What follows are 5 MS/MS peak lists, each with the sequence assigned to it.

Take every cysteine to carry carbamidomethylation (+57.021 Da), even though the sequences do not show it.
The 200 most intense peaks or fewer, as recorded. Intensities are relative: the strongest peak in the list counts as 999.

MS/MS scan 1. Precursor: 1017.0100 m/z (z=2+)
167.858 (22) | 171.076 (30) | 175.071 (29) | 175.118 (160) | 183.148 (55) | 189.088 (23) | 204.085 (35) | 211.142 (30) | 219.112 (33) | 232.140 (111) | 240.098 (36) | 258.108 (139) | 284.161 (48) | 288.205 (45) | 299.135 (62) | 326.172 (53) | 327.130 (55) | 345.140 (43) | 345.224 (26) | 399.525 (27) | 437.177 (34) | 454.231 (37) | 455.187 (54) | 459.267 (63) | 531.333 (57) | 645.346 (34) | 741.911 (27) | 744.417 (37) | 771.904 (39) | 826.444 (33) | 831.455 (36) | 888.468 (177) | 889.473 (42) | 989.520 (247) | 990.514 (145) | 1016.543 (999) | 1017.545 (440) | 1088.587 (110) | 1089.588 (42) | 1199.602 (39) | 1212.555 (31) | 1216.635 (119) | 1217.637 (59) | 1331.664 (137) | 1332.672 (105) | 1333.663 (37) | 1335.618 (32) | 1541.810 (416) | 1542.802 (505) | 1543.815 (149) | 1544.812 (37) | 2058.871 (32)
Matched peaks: internal ST-H2O at 171.076, b2 at 175.071, y1 at 175.118, internal PL-CO at 183.148, internal ST at 189.088, internal PL at 211.142, y2 at 232.140, b3-H2O at 258.108, internal PLD at 326.172, b4-H2O at 345.140, y3 at 345.224, internal QPLD at 454.231, y4 at 459.267, y5 at 645.346, y6 at 744.417, y15-H2O^2+ at 826.444, y7 at 831.455, y8 at 888.468, y8 isotope at 889.473, y9 at 989.520, y9 isotope at 990.514, y10 at 1088.587, y10 isotope at 1089.588, y11-NH3 at 1199.602, y11 at 1216.635, y11 isotope at 1217.637, y12 at 1331.664, y12 isotope at 1332.672, y14 at 1541.810, y14 isotope at 1542.802, y14 2nd isotope at 1543.815, y14 3rd isotope at 1544.812
Interpretation: SSTSQPLDQVTGSVWNLGR isolated at M+1
Est. probability: 90%
Other contenders: -
Molecular formula: C86H138N26O31
Bonds covered: 14 of 18

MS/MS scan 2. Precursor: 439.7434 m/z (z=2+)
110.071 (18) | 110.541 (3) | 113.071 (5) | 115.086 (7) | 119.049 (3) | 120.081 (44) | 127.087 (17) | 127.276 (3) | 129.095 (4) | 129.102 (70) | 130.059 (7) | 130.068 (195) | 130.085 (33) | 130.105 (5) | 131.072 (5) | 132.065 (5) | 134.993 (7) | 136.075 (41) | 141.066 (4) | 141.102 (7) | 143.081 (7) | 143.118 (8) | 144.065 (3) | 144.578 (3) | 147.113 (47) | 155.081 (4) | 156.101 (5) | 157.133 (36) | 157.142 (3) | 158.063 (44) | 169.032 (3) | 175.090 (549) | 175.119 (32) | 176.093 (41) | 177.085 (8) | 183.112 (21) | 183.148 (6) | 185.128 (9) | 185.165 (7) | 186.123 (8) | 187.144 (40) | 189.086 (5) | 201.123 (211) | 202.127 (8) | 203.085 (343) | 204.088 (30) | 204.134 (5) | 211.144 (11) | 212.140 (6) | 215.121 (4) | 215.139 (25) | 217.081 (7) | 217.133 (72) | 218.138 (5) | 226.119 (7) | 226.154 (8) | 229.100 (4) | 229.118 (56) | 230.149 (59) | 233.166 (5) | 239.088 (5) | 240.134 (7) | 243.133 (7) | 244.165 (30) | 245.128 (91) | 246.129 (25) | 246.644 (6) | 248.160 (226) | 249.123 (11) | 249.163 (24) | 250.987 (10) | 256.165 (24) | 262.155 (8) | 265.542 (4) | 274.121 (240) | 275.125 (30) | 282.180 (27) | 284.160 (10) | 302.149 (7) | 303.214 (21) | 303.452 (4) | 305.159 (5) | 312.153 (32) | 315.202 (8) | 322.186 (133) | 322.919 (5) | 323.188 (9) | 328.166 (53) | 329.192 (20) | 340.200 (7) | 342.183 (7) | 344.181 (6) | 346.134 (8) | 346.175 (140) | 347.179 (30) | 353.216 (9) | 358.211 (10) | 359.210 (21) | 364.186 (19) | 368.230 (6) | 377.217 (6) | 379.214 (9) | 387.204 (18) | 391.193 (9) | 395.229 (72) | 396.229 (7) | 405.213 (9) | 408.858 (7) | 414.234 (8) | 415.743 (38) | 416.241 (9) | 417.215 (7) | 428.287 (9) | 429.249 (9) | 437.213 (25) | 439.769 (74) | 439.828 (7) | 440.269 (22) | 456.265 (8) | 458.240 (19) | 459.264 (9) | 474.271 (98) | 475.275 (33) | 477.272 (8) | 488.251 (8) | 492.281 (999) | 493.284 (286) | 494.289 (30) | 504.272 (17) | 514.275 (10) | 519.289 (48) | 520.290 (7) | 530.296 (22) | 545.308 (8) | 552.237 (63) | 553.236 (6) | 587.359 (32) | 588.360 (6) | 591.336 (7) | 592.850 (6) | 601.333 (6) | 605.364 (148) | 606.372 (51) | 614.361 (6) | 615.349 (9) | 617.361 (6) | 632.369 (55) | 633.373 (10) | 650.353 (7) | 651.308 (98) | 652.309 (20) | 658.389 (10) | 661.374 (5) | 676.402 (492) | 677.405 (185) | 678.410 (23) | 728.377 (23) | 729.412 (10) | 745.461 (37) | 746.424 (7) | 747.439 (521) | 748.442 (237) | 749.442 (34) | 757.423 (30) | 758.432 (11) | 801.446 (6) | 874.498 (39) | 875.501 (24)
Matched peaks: internal AA-CO at 115.086, imm. F at 120.081, y1-H2O at 129.102, y1-NH3 at 130.085, internal AA at 143.081, y1 at 147.113, internal AL-CO at 157.133, a2 at 175.090, a2 isotope at 176.093, internal LP-CO at 183.148, internal AL at 185.128, b2 at 203.085, b2 isotope at 204.088, internal LP at 211.144, internal PF-CO at 217.133, internal PF-CO isotope at 218.138, y2-H2O at 230.149, internal PF at 245.128, internal PF isotope at 246.129, y4^2+ at 246.644, y2 at 248.160, internal FT at 249.123, y2 isotope at 249.163, internal AAL at 256.165, b3 at 274.121, b3 isotope at 275.125, internal ALP at 282.180, internal PFT-H2O at 328.166, internal PFT at 346.175, internal PFT isotope at 347.179, internal AALP at 353.216, internal LPF at 358.211, a4 at 359.210, y3-H2O at 377.217, b4 at 387.204, y3 at 395.229, y3 isotope at 396.229, internal ALPF at 429.249, y4-H2O at 474.271, y4-H2O isotope at 475.275, y4 at 492.281, y4 isotope at 493.284, y4 2nd isotope at 494.289, y5-H2O at 587.359, y5-H2O isotope at 588.360, y5 at 605.364, y5 isotope at 606.372, y6-H2O at 658.389, y6 at 676.402, y6 isotope at 677.405, y6 2nd isotope at 678.410, y7 at 747.439, y7 isotope at 748.442, y7 2nd isotope at 749.442
Interpretation: MAALPFTK
Est. probability: 99%
Other contenders: -
Molecular formula: C41H67N9O10S
Bonds covered: 7 of 7

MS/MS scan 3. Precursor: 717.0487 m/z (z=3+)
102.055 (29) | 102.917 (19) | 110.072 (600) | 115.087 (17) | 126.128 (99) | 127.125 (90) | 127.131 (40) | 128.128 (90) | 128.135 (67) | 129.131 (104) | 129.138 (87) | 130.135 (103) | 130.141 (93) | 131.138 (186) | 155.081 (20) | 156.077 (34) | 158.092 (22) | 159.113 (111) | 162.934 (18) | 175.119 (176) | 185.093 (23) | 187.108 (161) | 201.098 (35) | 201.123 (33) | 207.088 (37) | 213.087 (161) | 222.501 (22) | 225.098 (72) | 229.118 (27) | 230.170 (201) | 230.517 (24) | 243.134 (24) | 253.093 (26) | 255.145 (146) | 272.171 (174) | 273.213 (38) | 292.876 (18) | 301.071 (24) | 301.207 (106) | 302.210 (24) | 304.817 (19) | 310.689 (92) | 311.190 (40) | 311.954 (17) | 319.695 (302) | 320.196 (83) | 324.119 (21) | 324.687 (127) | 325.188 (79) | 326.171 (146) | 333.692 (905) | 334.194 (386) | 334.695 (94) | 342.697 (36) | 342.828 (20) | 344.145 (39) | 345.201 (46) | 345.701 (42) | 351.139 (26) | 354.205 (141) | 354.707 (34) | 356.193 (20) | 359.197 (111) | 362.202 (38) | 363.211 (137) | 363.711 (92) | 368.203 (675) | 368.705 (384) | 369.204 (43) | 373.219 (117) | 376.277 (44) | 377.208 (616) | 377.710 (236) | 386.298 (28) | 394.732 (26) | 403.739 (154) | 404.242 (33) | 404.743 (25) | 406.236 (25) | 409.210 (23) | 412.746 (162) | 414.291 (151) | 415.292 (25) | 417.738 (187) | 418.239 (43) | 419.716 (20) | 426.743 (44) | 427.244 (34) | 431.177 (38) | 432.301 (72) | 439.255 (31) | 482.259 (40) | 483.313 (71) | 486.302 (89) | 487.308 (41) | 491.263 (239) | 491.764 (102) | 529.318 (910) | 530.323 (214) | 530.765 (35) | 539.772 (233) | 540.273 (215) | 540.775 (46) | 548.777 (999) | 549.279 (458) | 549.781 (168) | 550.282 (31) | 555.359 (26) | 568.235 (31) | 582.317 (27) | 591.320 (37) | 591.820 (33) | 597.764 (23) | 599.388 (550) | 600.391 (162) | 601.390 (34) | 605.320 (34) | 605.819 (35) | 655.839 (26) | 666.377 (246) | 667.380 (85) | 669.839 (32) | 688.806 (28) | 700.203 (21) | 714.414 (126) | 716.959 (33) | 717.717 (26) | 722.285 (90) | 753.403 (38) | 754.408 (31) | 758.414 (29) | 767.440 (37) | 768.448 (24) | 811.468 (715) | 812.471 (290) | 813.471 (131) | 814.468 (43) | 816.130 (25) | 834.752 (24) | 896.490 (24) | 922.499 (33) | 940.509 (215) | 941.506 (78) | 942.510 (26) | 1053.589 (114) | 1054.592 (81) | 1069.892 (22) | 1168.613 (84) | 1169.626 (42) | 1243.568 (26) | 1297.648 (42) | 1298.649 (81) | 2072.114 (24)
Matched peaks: imm. E at 102.055, imm. H at 110.072, y1-NH3 at 158.092, y1 at 175.119, y2-NH3 at 255.145, y2 at 272.171, internal PDL at 326.171, internal VED at 344.145, y3-NH3 at 356.193, y3 at 373.219, y7^2+ at 406.236, internal SVED at 431.177, internal PDLL at 439.255, y4 at 486.302, y4 isotope at 487.308, y5 at 599.388, y5 isotope at 600.391, y5 2nd isotope at 601.390, y6 at 714.414, y7 at 811.468, y7 isotope at 812.471, y7 2nd isotope at 813.471, y7 3rd isotope at 814.468, y8-H2O at 922.499, y8 at 940.509, y8 isotope at 941.506, y8 2nd isotope at 942.510, y9 at 1053.589, y9 isotope at 1054.592, y10 at 1168.613, y10 isotope at 1169.626, y11 at 1297.648, y11 isotope at 1298.649
Interpretation: TKALNHSVEDIEPDLLTPR isolated at M+1
Est. probability: 85%
Other contenders: -
Molecular formula: C93H154N26O32
Bonds covered: 11 of 18

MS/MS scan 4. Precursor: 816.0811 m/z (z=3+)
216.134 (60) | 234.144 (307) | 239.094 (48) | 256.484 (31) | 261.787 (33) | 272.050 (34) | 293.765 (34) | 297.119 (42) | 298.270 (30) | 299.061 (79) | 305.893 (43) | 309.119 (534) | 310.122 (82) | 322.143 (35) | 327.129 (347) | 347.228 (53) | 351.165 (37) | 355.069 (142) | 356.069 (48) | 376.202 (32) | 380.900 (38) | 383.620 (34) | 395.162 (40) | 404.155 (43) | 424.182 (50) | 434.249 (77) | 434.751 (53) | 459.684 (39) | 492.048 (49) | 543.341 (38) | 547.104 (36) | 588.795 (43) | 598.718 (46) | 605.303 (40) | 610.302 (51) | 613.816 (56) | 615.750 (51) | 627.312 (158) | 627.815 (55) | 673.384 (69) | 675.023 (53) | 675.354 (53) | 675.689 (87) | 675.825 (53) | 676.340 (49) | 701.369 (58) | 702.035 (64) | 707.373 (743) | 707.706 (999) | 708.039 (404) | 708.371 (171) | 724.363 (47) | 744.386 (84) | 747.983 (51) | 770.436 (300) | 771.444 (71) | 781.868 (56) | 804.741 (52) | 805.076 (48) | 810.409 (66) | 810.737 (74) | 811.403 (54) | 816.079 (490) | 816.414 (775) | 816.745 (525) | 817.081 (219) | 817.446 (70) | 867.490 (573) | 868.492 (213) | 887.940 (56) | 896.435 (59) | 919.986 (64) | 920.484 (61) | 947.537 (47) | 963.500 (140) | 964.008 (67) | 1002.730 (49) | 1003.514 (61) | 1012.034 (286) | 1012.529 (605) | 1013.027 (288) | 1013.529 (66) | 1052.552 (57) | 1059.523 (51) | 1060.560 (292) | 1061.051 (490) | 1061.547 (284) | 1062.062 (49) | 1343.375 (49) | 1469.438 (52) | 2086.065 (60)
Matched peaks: y2-H2O at 216.134, y2 at 234.144, b3-H2O at 309.119, b3-H2O isotope at 310.122, b3 at 327.129, y3 at 347.228, b4 at 424.182, y8^2+ at 434.249, y8^2+ isotope at 434.751, y6 at 673.384, y20^3+ at 707.373, y20^3+ isotope at 707.706, y20^3+ 2nd isotope at 708.039, y20^3+ 3rd isotope at 708.371, y7 at 770.436, y7 isotope at 771.444, b15-NH3^2+ at 781.868, parent-NH3^3+ at 810.409, parent-NH3^3+ isotope at 810.737, parent^3+ at 816.079, parent^3+ isotope at 816.414, parent^3+ 2nd isotope at 816.745, parent^3+ 3rd isotope at 817.081, y8 at 867.490, y8 isotope at 868.492, y17^2+ at 919.986, y17^2+ isotope at 920.484, y18^2+ at 963.500, y18^2+ isotope at 964.008, y19-NH3^2+ at 1003.514, y19^2+ at 1012.034, y19^2+ isotope at 1012.529, y19^2+ 2nd isotope at 1013.027, y19^2+ 3rd isotope at 1013.529, y20^2+ at 1060.560
Interpretation: (pyro)-QSQPPSSNKRPSNSTPPPTQLSK
Est. probability: 90%
Other contenders: -
Molecular formula: C103H168N32O37
Bonds covered: 9 of 22

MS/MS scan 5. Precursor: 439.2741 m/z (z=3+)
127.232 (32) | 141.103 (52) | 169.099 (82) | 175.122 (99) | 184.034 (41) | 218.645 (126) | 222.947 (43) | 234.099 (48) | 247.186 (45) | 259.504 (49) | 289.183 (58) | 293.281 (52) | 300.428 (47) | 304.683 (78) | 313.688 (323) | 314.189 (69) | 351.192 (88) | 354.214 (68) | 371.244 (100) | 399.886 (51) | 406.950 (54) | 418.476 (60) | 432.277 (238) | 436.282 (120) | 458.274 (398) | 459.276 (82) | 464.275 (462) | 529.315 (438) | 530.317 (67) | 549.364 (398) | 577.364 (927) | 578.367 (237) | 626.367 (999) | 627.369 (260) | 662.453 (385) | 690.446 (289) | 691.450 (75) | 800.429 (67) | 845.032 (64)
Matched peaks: internal PA-CO at 141.103, internal PA at 169.099, y1 at 175.122, b5^2+ at 289.183, y6-H2O^2+ at 304.683, y6^2+ at 313.688, y6^2+ isotope at 314.189, b3 at 351.192, y3-NH3 at 354.214, y3 at 371.244, a4 at 436.282, y4 at 458.274, y4 isotope at 459.276, b4 at 464.275, y5 at 529.315, y5 isotope at 530.317, a5 at 549.364, b5 at 577.364, b5 isotope at 578.367, y6 at 626.367, y6 isotope at 627.369, a6 at 662.453, b6 at 690.446, b6 isotope at 691.450
Interpretation: RHGLLLPASPVR
Est. probability: 99%
Other contenders: -
Molecular formula: C59H102N20O14
Bonds covered: 8 of 11

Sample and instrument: The sample under study is from Homo sapiens. MS2 fragmentation method: HCD.